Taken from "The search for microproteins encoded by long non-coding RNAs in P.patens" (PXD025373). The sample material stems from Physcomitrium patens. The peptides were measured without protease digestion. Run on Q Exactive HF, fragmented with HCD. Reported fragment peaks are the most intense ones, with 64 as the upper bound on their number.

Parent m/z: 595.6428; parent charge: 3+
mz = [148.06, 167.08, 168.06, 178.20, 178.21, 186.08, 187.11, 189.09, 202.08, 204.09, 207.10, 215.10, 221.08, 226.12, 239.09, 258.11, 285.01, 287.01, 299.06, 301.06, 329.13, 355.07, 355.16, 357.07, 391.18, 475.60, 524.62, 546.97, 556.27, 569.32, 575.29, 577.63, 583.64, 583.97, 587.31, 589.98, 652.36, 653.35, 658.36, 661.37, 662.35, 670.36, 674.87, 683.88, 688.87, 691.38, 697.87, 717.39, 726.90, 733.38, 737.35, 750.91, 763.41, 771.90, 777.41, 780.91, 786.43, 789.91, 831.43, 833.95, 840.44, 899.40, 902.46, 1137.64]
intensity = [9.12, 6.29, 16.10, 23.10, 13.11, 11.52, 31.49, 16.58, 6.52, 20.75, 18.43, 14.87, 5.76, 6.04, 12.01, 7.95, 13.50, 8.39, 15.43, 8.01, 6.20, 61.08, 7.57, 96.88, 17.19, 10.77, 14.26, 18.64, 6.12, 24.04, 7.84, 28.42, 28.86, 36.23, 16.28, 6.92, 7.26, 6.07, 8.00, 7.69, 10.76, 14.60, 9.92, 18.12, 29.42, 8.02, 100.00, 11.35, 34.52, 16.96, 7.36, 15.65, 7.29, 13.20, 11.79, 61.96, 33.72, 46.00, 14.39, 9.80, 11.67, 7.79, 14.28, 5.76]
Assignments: y2 +TS = 207.10; y4 +PS = 391.18; b3 +EGA = 258.11; b4 +P = 355.16; b13^2 = 662.35; b14^2 +A = 697.87; b16^2 +PS = 789.91; b17^2 +T = 840.44; y2-H2O = 189.09; b8-H2O = 763.41; b13-H2O^2 = 653.35; b14-H2O^2 = 688.87; b16-H2O^2 = 780.91; b17-H2O^2 = 831.43; internal GAP = 226.12
Best candidate: EGAPQKAVVRETGAPSTS
Certainty: 90%
Other candidates: -
Modifications: none | Chemical formula: C74H125N23O28 | Error: +0.1 ppm | Matched intensity: 30% | Bond coverage: 6 of 17 | Source protein: Uncharacterized protein (LOC112283598, A9U091) | Residues: 62-79 | Observed mass: 1783.907 Da | Order not fixed by the main ion series: E1-A3, Q5-G13, P15-S16